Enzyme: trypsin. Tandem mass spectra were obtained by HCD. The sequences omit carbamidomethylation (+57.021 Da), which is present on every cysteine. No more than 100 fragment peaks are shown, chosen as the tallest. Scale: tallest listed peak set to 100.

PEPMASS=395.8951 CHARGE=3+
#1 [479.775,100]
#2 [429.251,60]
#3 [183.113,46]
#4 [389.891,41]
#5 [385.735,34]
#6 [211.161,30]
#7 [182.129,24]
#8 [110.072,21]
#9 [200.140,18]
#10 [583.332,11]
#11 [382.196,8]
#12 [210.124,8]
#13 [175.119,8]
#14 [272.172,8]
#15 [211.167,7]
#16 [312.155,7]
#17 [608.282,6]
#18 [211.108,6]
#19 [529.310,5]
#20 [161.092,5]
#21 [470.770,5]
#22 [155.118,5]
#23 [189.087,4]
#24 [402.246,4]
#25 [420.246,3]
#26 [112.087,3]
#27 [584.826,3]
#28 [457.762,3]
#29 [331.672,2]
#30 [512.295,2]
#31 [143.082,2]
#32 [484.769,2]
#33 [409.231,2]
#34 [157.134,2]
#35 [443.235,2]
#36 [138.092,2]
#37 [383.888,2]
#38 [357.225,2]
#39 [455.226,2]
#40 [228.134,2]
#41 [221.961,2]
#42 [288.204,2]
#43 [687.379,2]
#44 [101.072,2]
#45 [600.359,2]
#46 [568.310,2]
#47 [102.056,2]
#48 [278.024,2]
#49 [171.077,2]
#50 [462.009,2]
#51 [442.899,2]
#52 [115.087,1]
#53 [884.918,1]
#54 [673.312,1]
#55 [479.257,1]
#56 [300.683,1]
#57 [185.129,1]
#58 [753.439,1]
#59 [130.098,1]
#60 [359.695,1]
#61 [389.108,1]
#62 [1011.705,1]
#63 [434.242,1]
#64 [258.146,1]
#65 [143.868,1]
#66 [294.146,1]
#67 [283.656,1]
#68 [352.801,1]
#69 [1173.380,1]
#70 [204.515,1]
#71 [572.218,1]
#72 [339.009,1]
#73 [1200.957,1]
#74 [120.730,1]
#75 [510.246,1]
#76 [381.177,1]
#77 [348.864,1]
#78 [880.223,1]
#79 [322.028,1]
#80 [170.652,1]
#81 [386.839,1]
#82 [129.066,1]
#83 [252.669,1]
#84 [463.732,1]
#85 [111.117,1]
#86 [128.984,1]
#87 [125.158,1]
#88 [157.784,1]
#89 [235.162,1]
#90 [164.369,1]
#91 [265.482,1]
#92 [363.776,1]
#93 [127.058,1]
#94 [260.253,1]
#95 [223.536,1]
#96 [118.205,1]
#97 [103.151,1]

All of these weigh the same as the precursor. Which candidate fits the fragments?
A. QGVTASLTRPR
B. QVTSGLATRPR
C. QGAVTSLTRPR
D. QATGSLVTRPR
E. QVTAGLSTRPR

Result: B, QVTSGLATRPR.

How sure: very high
Fragment assignments:
101.072 a1
112.087 immonium R-NH3
157.134 LA-CO internal
161.092 TS-CO internal
171.077 TS-H2O internal
175.119 y1
185.129 LA internal
189.087 TS internal
200.140 a2
210.124 b2-H2O
211.108 b2-NH3
228.134 b2
258.146 SGL internal
272.172 y2
300.683 y5(2+)
312.155 b3-NH3
357.225 y6(2+)
385.735 y7(2+)
389.891 precursor-H2O(3+)
420.246 y8-H2O(2+)
429.251 y8(2+)
455.226 b5-H2O
470.770 y9-H2O(2+)
479.775 y9(2+)
512.295 y4-NH3
529.310 y10(2+)
568.310 b6-H2O
583.332 y5-NH3
600.359 y5
753.439 y7-NH3